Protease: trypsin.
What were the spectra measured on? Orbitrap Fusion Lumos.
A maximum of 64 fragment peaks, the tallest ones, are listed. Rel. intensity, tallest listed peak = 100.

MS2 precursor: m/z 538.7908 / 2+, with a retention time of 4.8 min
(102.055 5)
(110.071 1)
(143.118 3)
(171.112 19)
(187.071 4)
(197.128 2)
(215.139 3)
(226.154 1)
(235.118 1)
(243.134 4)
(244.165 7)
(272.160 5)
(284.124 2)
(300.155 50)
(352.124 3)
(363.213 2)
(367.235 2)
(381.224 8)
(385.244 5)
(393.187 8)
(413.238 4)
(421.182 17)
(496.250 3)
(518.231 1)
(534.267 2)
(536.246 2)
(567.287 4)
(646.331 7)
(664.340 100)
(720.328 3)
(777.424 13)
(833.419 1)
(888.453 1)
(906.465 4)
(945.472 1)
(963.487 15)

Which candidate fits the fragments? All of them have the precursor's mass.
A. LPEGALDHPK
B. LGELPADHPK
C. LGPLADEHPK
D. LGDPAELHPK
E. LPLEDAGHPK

Option: B; peptide: LGELPADHPK.

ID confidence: very high
Assigned peaks:
| m/z | ion |
|---|---|
| 244.17 | y2 |
| 381.22 | y3 |
| 496.25 | y4 |
| 567.29 | y5 |
| 664.34 | y6 |
| 777.42 | y7 |
| 906.47 | y8 |
| 963.49 | y9 |
| 171.11 | b2 |
| 300.16 | b3 |
| 413.24 | b4 |
| 833.42 | b8 |
| 226.15 | y2-H2O |
| 363.21 | y3-H2O |
| 646.33 | y6-H2O |
| 888.45 | y8-H2O |
| 945.47 | y9-H2O |
| 143.12 | a2 |
| 272.16 | a3 |
| 385.24 | a4 |
| 187.07 | internal-GE |
| 215.14 | internal-EL-CO |
| 235.12 | internal-HP |
| 243.13 | internal-EL |
| 284.12 | internal-PAD |
| 421.18 | internal-PADH |
| 518.23 | internal-PADHP |
| 102.06 | imm. E |
| 110.07 | imm. H |